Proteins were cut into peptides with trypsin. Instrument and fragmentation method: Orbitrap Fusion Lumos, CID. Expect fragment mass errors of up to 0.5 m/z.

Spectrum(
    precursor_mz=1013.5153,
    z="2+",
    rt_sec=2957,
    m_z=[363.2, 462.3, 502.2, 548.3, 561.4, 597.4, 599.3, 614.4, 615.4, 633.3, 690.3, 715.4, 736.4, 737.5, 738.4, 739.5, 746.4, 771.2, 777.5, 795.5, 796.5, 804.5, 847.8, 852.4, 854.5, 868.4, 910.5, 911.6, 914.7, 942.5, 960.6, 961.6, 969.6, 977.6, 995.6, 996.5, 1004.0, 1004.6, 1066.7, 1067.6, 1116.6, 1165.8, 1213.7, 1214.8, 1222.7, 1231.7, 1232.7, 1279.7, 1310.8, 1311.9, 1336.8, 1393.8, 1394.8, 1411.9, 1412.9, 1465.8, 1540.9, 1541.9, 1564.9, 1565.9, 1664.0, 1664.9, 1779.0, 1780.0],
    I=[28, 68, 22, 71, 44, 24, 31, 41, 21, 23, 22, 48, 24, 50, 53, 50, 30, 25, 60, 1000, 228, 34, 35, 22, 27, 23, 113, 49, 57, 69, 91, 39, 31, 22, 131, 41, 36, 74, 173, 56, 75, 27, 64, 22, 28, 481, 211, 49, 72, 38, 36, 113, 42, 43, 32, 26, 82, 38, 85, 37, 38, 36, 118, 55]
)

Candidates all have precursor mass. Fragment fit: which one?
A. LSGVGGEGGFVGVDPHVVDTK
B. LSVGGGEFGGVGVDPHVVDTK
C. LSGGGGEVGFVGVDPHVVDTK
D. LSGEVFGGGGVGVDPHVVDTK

The answer is D, LSGEVFGGGGVGVDPHVVDTK.

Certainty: 99%
Annotated peaks: 795.5 -> y7, 1231.7 -> b14, 796.5 -> y7 isotope, 1232.7 -> b14 isotope, 1066.7 -> y10, 1779.0 -> b19, 1393.8 -> y15, 910.5 -> y8, 960.6 -> b11, 1564.9 -> b17, 1540.9 -> y16, 1116.6 -> b13, 1004.6 -> p-H2O++, 1310.8 -> b15-H2O, 942.5 -> b11-H2O, 462.3 -> y4, 1213.7 -> b14-H2O, 777.5 -> y7-H2O, 1067.6 -> y10 isotope, 1780.0 -> b19 isotope, 1279.7 -> y13, 911.6 -> y8 isotope, 561.4 -> y5, 1394.8 -> y15 isotope, 961.6 -> b11 isotope, 1541.9 -> y16 isotope, 1664.0 -> b18, 1311.9 -> b15-H2O isotope, 1565.9 -> b17 isotope, 1336.8 -> y14, 1664.9 -> b18 isotope, 804.5 -> b9, 1222.7 -> y12, 363.2 -> y3, 1165.8 -> y11, 1465.8 -> b16, 771.2 -> y16++, 633.3 -> b6, 1214.8 -> b14-H2O isotope